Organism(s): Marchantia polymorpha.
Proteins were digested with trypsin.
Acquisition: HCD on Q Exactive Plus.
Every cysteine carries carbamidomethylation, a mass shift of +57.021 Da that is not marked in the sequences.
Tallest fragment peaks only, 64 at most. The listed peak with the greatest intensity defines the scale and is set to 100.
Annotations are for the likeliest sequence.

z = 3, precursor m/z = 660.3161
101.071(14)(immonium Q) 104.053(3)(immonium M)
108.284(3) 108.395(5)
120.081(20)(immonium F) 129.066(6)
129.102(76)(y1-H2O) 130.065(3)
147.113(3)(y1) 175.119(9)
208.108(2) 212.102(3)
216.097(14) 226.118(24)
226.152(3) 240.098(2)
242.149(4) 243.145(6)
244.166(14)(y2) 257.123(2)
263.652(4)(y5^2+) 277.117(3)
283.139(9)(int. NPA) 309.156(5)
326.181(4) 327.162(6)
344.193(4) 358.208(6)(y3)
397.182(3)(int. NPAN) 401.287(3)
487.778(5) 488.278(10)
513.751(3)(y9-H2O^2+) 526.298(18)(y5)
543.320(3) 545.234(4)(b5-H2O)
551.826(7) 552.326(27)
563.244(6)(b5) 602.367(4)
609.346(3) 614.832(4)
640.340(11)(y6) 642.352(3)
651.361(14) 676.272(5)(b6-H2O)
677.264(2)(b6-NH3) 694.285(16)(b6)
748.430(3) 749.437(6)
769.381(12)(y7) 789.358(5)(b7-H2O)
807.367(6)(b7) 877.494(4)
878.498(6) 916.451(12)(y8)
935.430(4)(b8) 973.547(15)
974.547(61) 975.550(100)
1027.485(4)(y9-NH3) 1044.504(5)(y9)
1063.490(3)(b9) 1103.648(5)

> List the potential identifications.
  TPNSYMLQQFENPANPK (secure, 98%)

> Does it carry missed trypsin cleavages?
No site was missed.

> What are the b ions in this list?
b5, b6, b7, b8 and b9.

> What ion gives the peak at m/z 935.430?
The peak at m/z 935.430 is the ion b8, which here means the first 8 residues (TPNSYMLQ), charge 1+.